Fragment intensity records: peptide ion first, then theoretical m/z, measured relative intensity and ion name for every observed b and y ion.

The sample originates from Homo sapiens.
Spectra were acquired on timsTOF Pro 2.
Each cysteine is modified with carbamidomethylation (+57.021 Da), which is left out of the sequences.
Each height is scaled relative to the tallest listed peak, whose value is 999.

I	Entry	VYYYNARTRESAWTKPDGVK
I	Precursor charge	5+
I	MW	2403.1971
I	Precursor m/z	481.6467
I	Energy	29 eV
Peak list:
• 246.18 → 999 [y_2]
• 258.14 → 673 [y_5 2+]
• 303.20 → 588 [y_3]
• 322.19 → 59 [y_6 2+]
• 418.23 → 255 [y_4]
• 501.27 → 575 [y_9 2+]
• 515.28 → 862 [y_5]
• 589.27 → 673 [b_4]
• 643.38 → 509 [y_6]
• 702.34 → 653 [b_11 2+]
• 737.89 → 536 [y_13 2+]
• 930.50 → 522 [y_8]

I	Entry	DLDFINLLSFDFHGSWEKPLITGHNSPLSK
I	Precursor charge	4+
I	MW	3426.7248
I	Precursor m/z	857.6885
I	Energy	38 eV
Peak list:
• 229.12 → 705 [b_2]
• 344.15 → 482 [b_3]
• 491.21 → 640 [b_4]
• 531.31 → 300 [y_5]
• 604.30 → 540 [b_5]
• 632.36 → 823 [y_12 2+]
• 645.36 → 588 [y_6]
• 696.40 → 476 [y_13 2+]
• 718.34 → 123 [b_6]
• 817.90 → 658 [b_14 2+]
• 831.42 → 452 [b_7]
• 839.44 → 441 [y_8]
• 861.41 → 270 [b_15 2+]
• 940.48 → 223 [y_9]
• 944.51 → 452 [b_8]
• 994.52 → 999 [y_18 2+]
• 1018.97 → 588 [b_17 2+]
• 1031.54 → 376 [b_9]
• 1053.57 → 699 [y_10]
• 1068.06 → 664 [y_19 2+]
• 1125.57 → 359 [y_20 2+]
• 1199.10 → 488 [y_21 2+]
• 1242.62 → 564 [y_22 2+]
• 1263.71 → 441 [y_12]
• 1293.64 → 270 [b_11]
• 1299.16 → 364 [y_23 2+]

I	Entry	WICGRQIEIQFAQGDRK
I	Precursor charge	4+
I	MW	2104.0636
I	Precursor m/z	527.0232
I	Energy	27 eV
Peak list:
• 300.17 → 644 [b_2]
• 302.16 → 614 [y_5 2+]
• 303.21 → 599 [y_2]
• 337.68 → 573 [y_6 2+]
• 411.22 → 624 [y_7 2+]
• 475.26 → 573 [y_4]
• 522.26 → 411 [b_8 2+]
• 578.80 → 639 [b_9 2+]
• 596.31 → 675 [y_10 2+]
• 603.32 → 999 [y_5]
• 642.83 → 553 [b_10 2+]
• 674.36 → 228 [y_6]
• 801.38 → 436 [b_6]
• 821.43 → 502 [y_7]
• 823.44 → 365 [y_14 2+]
• 903.46 → 538 [y_15 2+]
• 949.48 → 426 [y_8]
• 1043.51 → 162 [b_8]
• 1062.57 → 467 [y_9]

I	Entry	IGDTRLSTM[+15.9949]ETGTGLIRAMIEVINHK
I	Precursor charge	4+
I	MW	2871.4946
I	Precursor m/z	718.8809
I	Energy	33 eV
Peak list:
• 286.14 → 586 [b_3]
• 398.21 → 460 [y_3]
• 496.25 → 806 [b_9 2+]
• 543.29 → 613 [b_5]
• 560.77 → 513 [b_10 2+]
• 611.29 → 353 [b_11 2+]
• 718.84 → 999 [b_14 2+]
• 743.40 → 553 [b_7]
• 747.43 → 992 [y_13 2+]
• 797.96 → 773 [y_14 2+]
• 826.47 → 599 [y_15 2+]
• 844.45 → 500 [b_8]
• 876.99 → 579 [y_16 2+]
• 941.51 → 366 [y_17 2+]
• 945.49 → 833 [b_18 2+]
• 1120.53 → 173 [b_10]

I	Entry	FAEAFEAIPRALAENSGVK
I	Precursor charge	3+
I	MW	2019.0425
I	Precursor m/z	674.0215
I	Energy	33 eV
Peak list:
• 219.11 → 137 [b_2]
• 303.20 → 28 [y_3]
• 348.16 → 276 [b_3]
• 390.23 → 86 [y_4]
• 419.19 → 255 [b_4]
• 504.28 → 72 [y_5]
• 522.79 → 24 [y_10 2+]
• 566.26 → 81 [b_5]
• 571.32 → 352 [y_11 2+]
• 602.31 → 4 [b_11 2+]
• 627.86 → 252 [y_12 2+]
• 633.32 → 65 [y_6]
• 663.38 → 391 [y_13 2+]
• 695.30 → 70 [b_6]
• 704.36 → 49 [y_7]
• 727.90 → 423 [y_14 2+]
• 766.34 → 63 [b_7]
• 801.44 → 744 [y_15 2+]
• 817.44 → 43 [y_8]
• 836.95 → 999 [y_16 2+]
• 879.42 → 17 [b_8]
• 888.48 → 27 [y_9]
• 901.48 → 994 [y_17 2+]
• 936.99 → 358 [y_18 2+]
• 937.48 → 353 [b_18 2+]
• 1044.58 → 9 [y_10]
• 1141.63 → 15 [y_11]
• 1316.70 → 19 [b_12]
• 1325.75 → 25 [y_13]
• 1454.80 → 29 [y_14]

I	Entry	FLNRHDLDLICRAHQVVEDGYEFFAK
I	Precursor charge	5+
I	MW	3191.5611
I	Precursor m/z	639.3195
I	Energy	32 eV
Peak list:
• 365.22 → 369 [y_3]
• 392.20 → 755 [b_6 2+]
• 402.70 → 482 [y_6 2+]
• 448.74 → 897 [b_7 2+]
• 512.29 → 392 [y_4]
• 562.80 → 511 [b_9 2+]
• 619.34 → 704 [b_10 2+]
• 641.33 → 760 [y_5]
• 668.36 → 114 [b_5]
• 783.39 → 170 [b_6]
• 784.87 → 551 [y_13 2+]
• 804.39 → 465 [y_6]
• 812.92 → 403 [b_13 2+]
• 861.41 → 568 [y_7]
• 881.45 → 573 [b_14 2+]
• 945.48 → 999 [b_15 2+]
• 976.44 → 590 [y_8]
• 978.46 → 210 [y_16 2+]
• 995.02 → 630 [b_16 2+]
• 1011.50 → 528 [b_8]
• 1105.48 → 693 [y_9]
• 1124.58 → 471 [b_9]
• 1195.10 → 471 [b_20 2+]
• 1204.55 → 318 [y_10]
• 1303.62 → 522 [y_11]
• 1341.15 → 244 [b_22 2+]

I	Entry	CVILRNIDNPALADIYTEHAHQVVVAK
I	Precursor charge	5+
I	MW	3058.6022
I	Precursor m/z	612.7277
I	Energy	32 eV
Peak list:
• 218.15 → 189 [y_2]
• 317.22 → 184 [y_3]
• 373.19 → 257 [b_3]
• 416.29 → 107 [y_4]
• 426.26 → 205 [y_8 2+]
• 435.25 → 254 [b_7 2+]
• 486.27 → 156 [b_4]
• 492.77 → 352 [b_8 2+]
• 494.79 → 301 [y_9 2+]
• 549.79 → 770 [b_9 2+]
• 598.32 → 999 [b_10 2+]
• 609.83 → 570 [y_11 2+]
• 633.83 → 362 [b_11 2+]
• 642.38 → 180 [b_5]
• 643.41 → 212 [y_6]
• 690.38 → 290 [b_12 2+]
• 691.36 → 789 [y_12 2+]
• 747.91 → 170 [y_13 2+]
• 756.42 → 154 [b_6]
• 780.47 → 189 [y_7]
• 783.41 → 290 [b_14 2+]
• 805.42 → 481 [y_14 2+]
• 840.94 → 677 [y_15 2+]
• 851.51 → 224 [y_8]
• 869.50 → 219 [b_7]
• 897.48 → 373 [y_16 2+]
• 981.53 → 189 [y_18 2+]
• 984.53 → 285 [b_8]
• 988.57 → 140 [y_9]
• 1098.57 → 479 [b_9]
• 1117.61 → 203 [y_10]
• 1218.66 → 89 [y_11]
• 1266.66 → 103 [b_11]
• 1381.72 → 166 [y_12]